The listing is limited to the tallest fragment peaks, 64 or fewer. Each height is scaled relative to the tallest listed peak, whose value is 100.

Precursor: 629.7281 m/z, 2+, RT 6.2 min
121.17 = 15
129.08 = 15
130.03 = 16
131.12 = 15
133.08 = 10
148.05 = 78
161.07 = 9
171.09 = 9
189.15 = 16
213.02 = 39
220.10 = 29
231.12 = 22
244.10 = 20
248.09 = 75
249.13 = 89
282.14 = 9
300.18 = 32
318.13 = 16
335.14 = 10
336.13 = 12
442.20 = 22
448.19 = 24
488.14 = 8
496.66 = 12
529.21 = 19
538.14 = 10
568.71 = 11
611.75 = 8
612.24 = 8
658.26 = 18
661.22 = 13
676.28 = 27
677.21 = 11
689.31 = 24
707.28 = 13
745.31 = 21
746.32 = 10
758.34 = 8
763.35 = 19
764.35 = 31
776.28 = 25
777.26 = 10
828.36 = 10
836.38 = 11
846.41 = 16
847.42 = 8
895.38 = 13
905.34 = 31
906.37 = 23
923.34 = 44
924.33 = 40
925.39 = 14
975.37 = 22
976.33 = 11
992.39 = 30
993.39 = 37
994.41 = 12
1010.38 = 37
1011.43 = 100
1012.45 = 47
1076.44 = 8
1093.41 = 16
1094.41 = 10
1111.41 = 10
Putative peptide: SC[Carbamidomethyl]SC[Carbamidomethyl]GHSFSTE, almost certain, 99%
Chemical formula: C48H71N15O21S2; Error: +2.1 ppm; Share of listed intensity explained: 60%; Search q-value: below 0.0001; Source protein: Iron-sulfur cluster assembly accessory protein (Nmar_1303, A9A2G0); Location: 106-116
Labelled peaks: 130.03 = y_1-H2O; 148.05 = y_1; 220.10 = a_2; 231.12 = y_2-H2O; 248.09 = b_2; 249.13 = y_2; 318.13 = y_3-H2O or b_3-NH3; 335.14 = b_3; 336.13 = y_3; 661.22 = a_6; 689.31 = b_6 or y_6-H2O; 707.28 = y_6; 758.34 = b_7-H2O; 764.35 = y_7; 776.28 = b_7; 777.26 = b_7 M+1; 895.38 = a_8; 905.34 = b_8-H2O; 923.34 = b_8; 924.33 = y_8; 925.39 = y_8 M+1; 992.39 = b_9-H2O; 1010.38 = b_9; 1011.43 = y_9; 1012.45 = y_9 M+1; 1093.41 = b_10-H2O; 1094.41 = b_10-H2O M+1; 1111.41 = b_10

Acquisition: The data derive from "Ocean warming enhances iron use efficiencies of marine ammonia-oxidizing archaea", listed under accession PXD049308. Source organism: Nitrosopumilus maritimus SCM1. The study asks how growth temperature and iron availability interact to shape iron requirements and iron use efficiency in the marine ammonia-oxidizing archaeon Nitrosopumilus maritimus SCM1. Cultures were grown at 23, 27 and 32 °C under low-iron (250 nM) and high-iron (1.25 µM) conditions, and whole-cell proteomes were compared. Conditions of this sample: strain: SCM1; material: whole cells; medium: trace metal clean medium with 1 mM ammonia. The digest was prepared with trypsin. For these measurements the instrument was Orbitrap Fusion. Fragment tolerance: 0.5 m/z.